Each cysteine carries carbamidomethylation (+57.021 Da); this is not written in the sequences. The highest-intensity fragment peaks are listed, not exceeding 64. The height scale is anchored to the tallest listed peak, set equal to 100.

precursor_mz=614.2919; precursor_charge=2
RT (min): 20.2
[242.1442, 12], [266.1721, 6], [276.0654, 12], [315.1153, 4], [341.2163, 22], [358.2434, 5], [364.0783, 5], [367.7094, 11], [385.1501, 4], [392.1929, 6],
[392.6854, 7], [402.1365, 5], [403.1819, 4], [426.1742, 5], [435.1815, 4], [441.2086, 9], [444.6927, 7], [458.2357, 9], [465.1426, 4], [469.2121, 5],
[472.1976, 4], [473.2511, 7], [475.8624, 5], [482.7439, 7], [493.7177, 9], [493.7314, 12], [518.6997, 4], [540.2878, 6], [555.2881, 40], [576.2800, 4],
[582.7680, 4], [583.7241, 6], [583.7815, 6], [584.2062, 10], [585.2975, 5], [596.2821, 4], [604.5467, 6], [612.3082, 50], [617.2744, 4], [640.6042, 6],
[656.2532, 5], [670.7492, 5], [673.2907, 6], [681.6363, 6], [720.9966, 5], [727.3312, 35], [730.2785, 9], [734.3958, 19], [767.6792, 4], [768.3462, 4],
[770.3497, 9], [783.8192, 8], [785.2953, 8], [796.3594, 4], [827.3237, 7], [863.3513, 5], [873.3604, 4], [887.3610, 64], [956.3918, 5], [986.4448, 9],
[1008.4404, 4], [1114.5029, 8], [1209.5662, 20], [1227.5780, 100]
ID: LGAVCDGPPGER
Conf.: 99%
Bond coverage: 7 of 11 | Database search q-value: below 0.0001 | Measured neutral mass: 1226.569 Da | Order not shown by the fragments: G2-A3, P9-R12
Matched peaks:
341.2163	b4
435.1815	y8-H2O²⁺
441.2086	y4-NH3
458.2357	y4
493.7177	y9²⁺
555.2881	y5
612.3082	y6
673.2907	b7
727.3312	y7
770.3497	b8
887.3610	y8
986.4448	y9
1114.5029	y11
1227.5780	precursor

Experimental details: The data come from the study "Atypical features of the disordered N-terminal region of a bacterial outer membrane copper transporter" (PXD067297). Material from Caulobacter vibrioides NA1000 was analysed. Conditions of this sample: strain: NA1000; medium: PYE. The enzyme used for digestion was trypsin. Spectrometer: timsTOF Pro.